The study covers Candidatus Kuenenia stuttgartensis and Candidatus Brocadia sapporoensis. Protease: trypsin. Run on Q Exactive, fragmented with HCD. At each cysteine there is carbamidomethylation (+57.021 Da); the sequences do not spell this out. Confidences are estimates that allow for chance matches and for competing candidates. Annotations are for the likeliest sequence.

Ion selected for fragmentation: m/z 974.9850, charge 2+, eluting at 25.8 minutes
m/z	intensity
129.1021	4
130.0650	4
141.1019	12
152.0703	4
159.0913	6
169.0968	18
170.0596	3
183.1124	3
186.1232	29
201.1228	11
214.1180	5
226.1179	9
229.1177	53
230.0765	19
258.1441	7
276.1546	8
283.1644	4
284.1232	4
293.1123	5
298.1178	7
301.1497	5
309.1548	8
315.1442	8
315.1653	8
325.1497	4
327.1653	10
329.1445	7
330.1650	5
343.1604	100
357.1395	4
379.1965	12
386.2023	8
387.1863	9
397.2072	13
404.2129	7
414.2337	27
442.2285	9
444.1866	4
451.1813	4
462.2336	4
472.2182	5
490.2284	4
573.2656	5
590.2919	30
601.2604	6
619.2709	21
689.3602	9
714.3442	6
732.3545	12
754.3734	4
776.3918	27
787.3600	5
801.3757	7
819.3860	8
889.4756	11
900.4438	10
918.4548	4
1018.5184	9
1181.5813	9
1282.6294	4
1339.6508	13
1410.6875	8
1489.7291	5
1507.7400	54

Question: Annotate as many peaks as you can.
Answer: 276.1546 y2 +EK, 404.2129 y3 +Q, 590.2919 y4 +W, 689.3602 y5 +V, 776.3918 y6 +S, 889.4756 y7 +I, 1018.5184 y8 +E, 1181.5813 y9 +Y, 1282.6294 y10 +T, 1339.6508 y11 +G, 1410.6875 y12 +A, 1507.7400 y13 +P, 754.3734 y13(2+), 229.1177 b2 +ID, 343.1604 b3 +N, 442.2285 b4 +V, 129.1021 y1-H2O, 258.1441 y2-H2O, 386.2023 y3-H2O, 387.1863 y3-NH3, 573.2656 y4-NH3, 1489.7291 y13-H2O, 325.1497 b3-H2O, 201.1228 a2, 315.1653 a3, 414.2337 a4, 141.1019 int. PA-CO, 169.0968 int. PA, 186.1232 int. NV-CO, 214.1180 int. NV, 226.1179 int. PAG, 230.0765 int. DN, 293.1123 int. YE, 315.1442 int. WQ, 327.1653 int. PAGT, 329.1445 int. DNV, 330.1650 int. EIS, 444.1866 int. WQE, 451.1813 int. GTYE, 490.2284 int. PAGTY, 619.2709 int. PAGTYE, 159.0913 immonium W

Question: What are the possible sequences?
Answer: {"IDNVPAGTYEISVWQEK": "almost certain, 99%"}

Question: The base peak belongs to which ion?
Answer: It is b3 at m/z 343.1604: the first 3 residues (IDN), charge 1+.

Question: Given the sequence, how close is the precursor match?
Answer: Calculation gives m/z 974.9862, hence an error of -1.2 ppm.